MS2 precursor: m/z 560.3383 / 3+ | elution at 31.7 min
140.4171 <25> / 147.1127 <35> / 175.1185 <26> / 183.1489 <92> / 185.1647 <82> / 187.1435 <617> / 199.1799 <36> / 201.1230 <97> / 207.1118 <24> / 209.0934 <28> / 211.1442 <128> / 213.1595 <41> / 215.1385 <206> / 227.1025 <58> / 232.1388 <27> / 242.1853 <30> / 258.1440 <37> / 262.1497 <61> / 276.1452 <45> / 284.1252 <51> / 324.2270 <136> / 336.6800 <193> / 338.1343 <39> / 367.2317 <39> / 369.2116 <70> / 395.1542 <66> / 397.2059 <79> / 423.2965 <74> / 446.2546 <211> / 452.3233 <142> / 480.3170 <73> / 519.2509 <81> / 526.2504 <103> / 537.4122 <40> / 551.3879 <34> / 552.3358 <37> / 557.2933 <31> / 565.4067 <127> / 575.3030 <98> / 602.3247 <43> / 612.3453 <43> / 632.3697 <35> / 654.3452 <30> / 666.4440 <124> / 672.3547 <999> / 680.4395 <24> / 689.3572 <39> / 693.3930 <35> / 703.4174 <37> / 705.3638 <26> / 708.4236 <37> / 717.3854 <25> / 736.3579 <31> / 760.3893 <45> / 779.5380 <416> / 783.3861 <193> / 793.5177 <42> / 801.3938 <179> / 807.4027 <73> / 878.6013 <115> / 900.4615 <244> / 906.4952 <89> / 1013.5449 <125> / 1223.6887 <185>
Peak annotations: y1 +K 147.1127, y4 +GLE 446.2546, y5 +E 575.3030, y6 +P 672.3547, y6^2 336.6800, y7 +E 801.3938, y8 +V 900.4615, y9 +L 1013.5449, y11 +PL 1223.6887, y11^2 612.3453, b2 +TI 215.1385, b6 666.4440, b7 +L 779.5380, b8 +V 878.6013, y2-18 258.1440, y5-18 557.2933, y6-18 654.3452, y7-18 783.3861, a2 187.1435, internal PL-28 183.1489, internal LV-28 185.1647, internal PL 211.1442, internal LV 213.1595, internal EP 227.1025, internal IK 242.1853, internal PEG 284.1252, internal PLL 324.2270, internal PEGL 397.2059, internal PLLV 423.2965, internal IIKP 452.3233, internal PEGLE 526.2504, internal PLLVE 552.3358
Candidate: TIIKPLLVEPEGLEK, firm, 99%
Modifications: none
Formula: C78H135N17O23
Precursor mass error: +0.8 ppm
Cleavages seen: 9 of 14
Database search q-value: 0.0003
From protein: Alpha-2-macroglobulin (A2M, Q7SIH1)
Position in protein: 899-913
Measured neutral mass: 1677.993 Da
Order not fixed by the main ion series: T1-I2, I3-K4, P5-L6, G12-E14

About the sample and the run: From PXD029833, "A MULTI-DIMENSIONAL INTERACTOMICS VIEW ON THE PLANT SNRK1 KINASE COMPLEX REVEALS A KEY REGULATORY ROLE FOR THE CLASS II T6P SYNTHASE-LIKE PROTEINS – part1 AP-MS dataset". The specimen is from Arabidopsis thaliana. For digestion, trypsin was used.